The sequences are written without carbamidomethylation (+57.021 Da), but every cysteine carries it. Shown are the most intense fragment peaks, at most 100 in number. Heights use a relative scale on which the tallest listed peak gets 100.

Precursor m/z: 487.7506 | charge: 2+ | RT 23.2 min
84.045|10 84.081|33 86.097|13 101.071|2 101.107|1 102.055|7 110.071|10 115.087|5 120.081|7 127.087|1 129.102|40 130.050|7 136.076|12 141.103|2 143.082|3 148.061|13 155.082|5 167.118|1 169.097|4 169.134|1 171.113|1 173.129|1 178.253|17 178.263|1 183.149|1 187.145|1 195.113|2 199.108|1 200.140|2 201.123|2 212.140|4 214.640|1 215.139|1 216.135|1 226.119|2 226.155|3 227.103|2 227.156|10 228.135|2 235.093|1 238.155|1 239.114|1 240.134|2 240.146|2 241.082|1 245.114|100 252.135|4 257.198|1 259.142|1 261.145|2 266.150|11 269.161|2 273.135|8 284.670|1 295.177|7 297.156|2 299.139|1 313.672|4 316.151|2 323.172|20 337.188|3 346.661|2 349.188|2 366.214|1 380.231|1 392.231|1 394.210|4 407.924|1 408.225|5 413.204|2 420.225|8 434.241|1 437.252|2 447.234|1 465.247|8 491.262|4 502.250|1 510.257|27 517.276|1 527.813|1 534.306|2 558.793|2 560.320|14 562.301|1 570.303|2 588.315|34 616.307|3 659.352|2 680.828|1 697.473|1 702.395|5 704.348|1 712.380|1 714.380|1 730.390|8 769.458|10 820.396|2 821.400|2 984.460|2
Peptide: AAPGPAPPAPE
Match confidence: 0.99
Monoisotopic mass: 973.4869 Da
Precursor mass error: -0.3 ppm
Protein: Ribosome biogenesis protein SLX9 homolog (SLX9, Q9NSI2)
Organism: Homo sapiens
Precursor neutral mass: 973.487 Da
Peak assignments:
mz,ion
84.045,E-H2O immonium
102.055,E immonium
115.087,a2
130.050,y1-H2O
143.082,b2
148.061,y1
212.140,a3
226.119,APG internal
227.103,y2-H2O
240.134,b3
245.114,y2
252.135,PGP internal
266.150,PAP internal
269.161,a4
297.156,b4
316.151,y3
323.172,APGP internal
337.188,APPA internal
366.214,a5
394.210,b5
413.204,y4
420.225,PGPAP internal
434.241,PAPPA internal
437.252,a6
447.234,b6-H2O
465.247,b6
510.257,y5
517.276,PGPAPP internal
534.306,a7
562.301,b7
659.352,b8
702.395,a9
712.380,b9-H2O
730.390,b9

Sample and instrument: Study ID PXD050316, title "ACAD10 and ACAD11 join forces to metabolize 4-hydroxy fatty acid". Sampled organism(s): Homo sapiens. The sample: material: cell lysate affinity pull-down; extract: anti-HA pull-down. The digestion used Glu-C. Acquisition details: instrument Orbitrap Fusion Lumos, fragmentation HCD.